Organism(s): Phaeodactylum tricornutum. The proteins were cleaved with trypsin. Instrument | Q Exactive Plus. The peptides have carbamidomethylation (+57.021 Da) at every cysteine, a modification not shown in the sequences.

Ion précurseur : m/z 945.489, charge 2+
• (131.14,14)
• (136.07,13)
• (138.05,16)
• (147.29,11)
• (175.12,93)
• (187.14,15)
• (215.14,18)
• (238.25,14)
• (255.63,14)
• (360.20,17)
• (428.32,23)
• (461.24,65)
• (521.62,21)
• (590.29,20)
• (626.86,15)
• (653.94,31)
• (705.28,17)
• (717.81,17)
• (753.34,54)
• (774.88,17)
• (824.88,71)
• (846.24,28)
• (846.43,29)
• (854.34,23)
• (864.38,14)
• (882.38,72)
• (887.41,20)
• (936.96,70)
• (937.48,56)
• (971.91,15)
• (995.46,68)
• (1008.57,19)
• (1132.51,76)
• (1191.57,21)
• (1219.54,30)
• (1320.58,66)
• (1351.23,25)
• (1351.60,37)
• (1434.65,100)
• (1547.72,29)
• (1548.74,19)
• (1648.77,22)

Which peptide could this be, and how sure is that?
* KITINTSHIEYETANR (0.99)

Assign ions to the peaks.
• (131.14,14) ?
• (136.07,13) imm(Y)
• (138.05,16) ?
• (147.29,11) ?
• (175.12,93) y_1+
• (187.14,15) int(IT-CO)
• (215.14,18) int(IT)
• (238.25,14) ?
• (255.63,14) ?
• (360.20,17) y_3+
• (428.32,23) ?
• (461.24,65) y_4+
• (521.62,21) ?
• (590.29,20) y_5+
• (626.86,15) ?
• (653.94,31) ?
• (705.28,17) ?
• (717.81,17) ?
• (753.34,54) y_6+
• (774.88,17) ?
• (824.88,71) y_14++
• (846.24,28) ?
• (846.43,29) ?
• (854.34,23) ?
• (864.38,14) y_7-H2O+
• (882.38,72) y_7+
• (887.41,20) ?
• (936.96,70) p-NH3++
• (937.48,56) ?
• (971.91,15) ?
• (995.46,68) y_8+
• (1008.57,19) b_9+
• (1132.51,76) y_9+
• (1191.57,21) ?
• (1219.54,30) y_10+
• (1320.58,66) y_11+
• (1351.23,25) ?
• (1351.60,37) ?
• (1434.65,100) y_12+
• (1547.72,29) y_13+
• (1548.74,19) ?
• (1648.77,22) y_14+

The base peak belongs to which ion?
That peak, m/z 1434.65, is y_12+: the last 12 residues (NTSHIEYETANR), charge 1+.

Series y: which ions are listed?
y1, y3, y4, y5, y6, y7, y8, y9, y10, y11, y12, y13 and y14.

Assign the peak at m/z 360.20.
The annotation at m/z 360.20 is y_3+, which stands for the last 3 residues (ANR), charge 1+.